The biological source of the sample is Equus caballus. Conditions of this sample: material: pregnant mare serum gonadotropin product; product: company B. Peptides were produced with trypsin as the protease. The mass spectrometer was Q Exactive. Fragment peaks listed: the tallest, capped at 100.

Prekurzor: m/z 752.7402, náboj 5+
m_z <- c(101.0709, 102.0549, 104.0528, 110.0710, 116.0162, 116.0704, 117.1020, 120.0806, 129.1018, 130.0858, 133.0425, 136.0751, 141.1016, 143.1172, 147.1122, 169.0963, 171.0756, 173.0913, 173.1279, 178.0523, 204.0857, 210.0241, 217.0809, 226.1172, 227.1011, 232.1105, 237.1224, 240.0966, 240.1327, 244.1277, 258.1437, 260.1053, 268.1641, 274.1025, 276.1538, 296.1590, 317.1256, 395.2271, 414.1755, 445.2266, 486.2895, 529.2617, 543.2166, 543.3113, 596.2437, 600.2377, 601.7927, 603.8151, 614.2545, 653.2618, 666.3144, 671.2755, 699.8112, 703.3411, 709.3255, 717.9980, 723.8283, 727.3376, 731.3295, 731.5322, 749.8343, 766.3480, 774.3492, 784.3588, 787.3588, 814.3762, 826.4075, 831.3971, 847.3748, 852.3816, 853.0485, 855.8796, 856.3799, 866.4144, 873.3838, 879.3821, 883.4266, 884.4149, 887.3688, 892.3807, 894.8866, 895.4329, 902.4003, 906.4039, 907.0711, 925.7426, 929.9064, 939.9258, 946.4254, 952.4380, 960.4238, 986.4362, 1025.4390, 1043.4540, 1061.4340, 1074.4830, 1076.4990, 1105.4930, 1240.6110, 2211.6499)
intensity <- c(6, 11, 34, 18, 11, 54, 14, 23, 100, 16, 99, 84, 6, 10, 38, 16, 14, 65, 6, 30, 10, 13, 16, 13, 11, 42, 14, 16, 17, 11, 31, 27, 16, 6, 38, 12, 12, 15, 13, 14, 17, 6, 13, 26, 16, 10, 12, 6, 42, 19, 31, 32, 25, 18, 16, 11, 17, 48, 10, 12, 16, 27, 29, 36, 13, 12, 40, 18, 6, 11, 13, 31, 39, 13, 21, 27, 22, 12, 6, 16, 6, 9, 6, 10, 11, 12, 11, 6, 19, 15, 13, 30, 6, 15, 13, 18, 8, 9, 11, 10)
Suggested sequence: EFHEAIVC(+57.02)VGMDK(+57.02)SEIM(+15.99)YTDEKQDQC(+57.02)GPLEK
Certainty: 25%
Alternatives: EFHEAIVC(+57.02)VGM(+57.02)DKSEIM(+15.99)YTDEKQDQC(+57.02)GPLEK (confidence 25%); EFHEAIVC(+57.02)VGMD(+57.02)KSEIM(+15.99)YTDEKQDQC(+57.02)GPLEK (confidence 10%)
Assignments (first sequence): 101.0709 immonium Q | 102.0549 a1 | 104.0528 immonium M | 110.0710 immonium H | 120.0806 immonium F | 129.1018 y1-H2O | 130.0858 y1-NH3 | 133.0425 immonium C(cam) | 136.0751 immonium Y | 147.1122 y1 | 217.0809 internal SE | 232.1105 internal VC(+57.02)-CO | 258.1437 y2-H2O | 260.1053 internal VC(+57.02) | 268.1641 internal GPL | 276.1538 y2 | 317.1256 internal C(+57.02)VG | 414.1755 b3 | 486.2895 y4 | 543.2166 b4 | 543.3113 y5 | 596.2437 b5-H2O | 601.7927 y10++ | 614.2545 b5 | 666.3144 y11++ | 703.3411 y6 | 709.3255 b6-H2O | 723.8283 y12++ | 727.3376 b6 | 774.3492 y13++ | 787.3588 b13++ | 814.3762 y7-NH3 | 826.4075 b7 | 831.3971 y7 | 847.3748 y14-NH3++ | 855.8796 y14++ | 856.3799 y14++ isotope | 873.3838 y21+++ | 892.3807 y22+++ | 946.4254 y8 | 986.4362 b8 | 1074.4830 y9